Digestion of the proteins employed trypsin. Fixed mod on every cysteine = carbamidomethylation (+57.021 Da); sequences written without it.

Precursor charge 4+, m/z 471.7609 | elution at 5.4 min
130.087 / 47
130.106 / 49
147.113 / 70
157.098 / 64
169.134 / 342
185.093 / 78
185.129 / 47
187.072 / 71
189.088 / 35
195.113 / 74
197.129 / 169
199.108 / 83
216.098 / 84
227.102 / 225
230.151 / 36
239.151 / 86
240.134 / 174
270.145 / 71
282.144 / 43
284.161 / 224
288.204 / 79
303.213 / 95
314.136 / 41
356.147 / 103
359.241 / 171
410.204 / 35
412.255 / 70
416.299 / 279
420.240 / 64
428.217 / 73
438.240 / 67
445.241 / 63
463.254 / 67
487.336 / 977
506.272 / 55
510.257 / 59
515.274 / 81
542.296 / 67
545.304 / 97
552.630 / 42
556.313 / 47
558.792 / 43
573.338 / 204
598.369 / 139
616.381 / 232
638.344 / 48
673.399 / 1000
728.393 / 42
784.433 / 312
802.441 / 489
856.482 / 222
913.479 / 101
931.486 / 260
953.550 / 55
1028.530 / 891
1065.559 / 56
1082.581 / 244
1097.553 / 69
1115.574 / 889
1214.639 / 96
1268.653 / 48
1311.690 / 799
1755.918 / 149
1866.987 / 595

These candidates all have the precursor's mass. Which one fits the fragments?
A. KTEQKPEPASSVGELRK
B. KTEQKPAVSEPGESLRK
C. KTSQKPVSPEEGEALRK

Answer: C, KTSQKPVSPEEGEALRK. Matched b and y fragment ions: 5 for A, 5 for B and 21 for C.

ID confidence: 99%
Peak identities:
673.40: y(6)
487.34: y(4)
1028.53: y(9)
1115.57: y(10)
1311.69: y(12)
802.44: y(7)
169.13: int. PV-CO
784.43: y(14)(2+)
416.30: y(3)
931.49: y(8)
1082.58: b(10)
616.38: y(5)
227.10: int. PE
284.16: int. PVS
856.48: b(8)
573.34: b(5)
197.13: int. PV
1755.92: y(16)
598.37: y(5)-H2O
356.15: int. PEE
913.48: y(8)-H2O
1214.64: y(11)
303.21: y(2)
216.10: int. SQ
199.11: int. PE-CO
185.09: int. SP
428.22: b(4)-NH3
187.07: int. EG
412.26: int. KPVS
147.11: y(1)
1097.55: y(10)-H2O
420.24: b(8)-NH3(2+)
157.10: int. SP-CO
445.24: b(4)
510.26: int. PVSPE
1065.56: b(10)-NH3
953.55: b(9)
1268.65: b(12)
130.09: y(1)-NH3
185.13: int. AL
556.31: b(5)-NH3
314.14: int. SPE
230.15: b(2)
189.09: int. TS